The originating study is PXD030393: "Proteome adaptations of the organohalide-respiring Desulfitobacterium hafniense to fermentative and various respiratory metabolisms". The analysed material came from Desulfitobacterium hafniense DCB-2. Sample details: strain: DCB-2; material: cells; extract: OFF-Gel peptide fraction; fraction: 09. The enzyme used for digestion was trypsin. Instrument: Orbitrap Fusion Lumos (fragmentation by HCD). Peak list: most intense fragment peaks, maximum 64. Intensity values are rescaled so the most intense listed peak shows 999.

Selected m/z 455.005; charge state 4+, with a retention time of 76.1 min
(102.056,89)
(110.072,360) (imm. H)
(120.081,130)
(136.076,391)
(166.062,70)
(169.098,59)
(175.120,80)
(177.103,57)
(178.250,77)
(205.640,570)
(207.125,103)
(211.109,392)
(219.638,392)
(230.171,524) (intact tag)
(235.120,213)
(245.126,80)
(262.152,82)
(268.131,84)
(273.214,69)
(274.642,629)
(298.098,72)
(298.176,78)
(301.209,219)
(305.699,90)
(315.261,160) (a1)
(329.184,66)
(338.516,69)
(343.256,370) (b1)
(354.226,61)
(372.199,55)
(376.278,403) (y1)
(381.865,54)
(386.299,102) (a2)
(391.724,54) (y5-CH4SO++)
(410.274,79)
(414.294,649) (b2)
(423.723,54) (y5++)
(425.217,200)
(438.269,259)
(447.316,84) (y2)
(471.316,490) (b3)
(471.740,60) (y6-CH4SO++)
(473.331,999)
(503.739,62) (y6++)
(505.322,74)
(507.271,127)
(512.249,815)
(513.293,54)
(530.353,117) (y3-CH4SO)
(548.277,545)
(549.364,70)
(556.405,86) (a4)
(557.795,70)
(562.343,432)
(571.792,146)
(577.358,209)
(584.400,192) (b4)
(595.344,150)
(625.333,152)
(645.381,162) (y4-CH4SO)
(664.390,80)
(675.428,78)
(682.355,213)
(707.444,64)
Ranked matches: {"[+229.1629]-LAGLAGVC[+57.0215]HDM[+15.9949]AK[+229.1629]": "99%"}
Elemental formula: C72[13C]8H135N19[15N]2O22S2
Bonds covered: 8 of 12
Source protein: CRISPR-associated helicase Cas3 (Dhaf_3933, B8FSG0)
Position in protein: 54-66
Measured neutral mass: 1815.991 Da